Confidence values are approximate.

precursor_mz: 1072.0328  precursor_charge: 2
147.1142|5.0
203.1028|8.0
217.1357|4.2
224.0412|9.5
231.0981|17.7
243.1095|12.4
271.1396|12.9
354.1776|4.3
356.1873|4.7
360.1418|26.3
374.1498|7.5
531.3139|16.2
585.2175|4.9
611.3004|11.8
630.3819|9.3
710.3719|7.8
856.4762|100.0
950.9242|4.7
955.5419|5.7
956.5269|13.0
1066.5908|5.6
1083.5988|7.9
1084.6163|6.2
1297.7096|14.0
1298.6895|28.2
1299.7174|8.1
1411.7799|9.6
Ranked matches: no confident match
Neutral mass: 2142.051 Da

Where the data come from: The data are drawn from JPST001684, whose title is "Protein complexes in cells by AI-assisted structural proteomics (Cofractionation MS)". Sample origin: Bacillus subtilis subsp. subtilis str. 168. Experimental condition: strain: 168. enzyme=trypsin. Instrument = Q Exactive.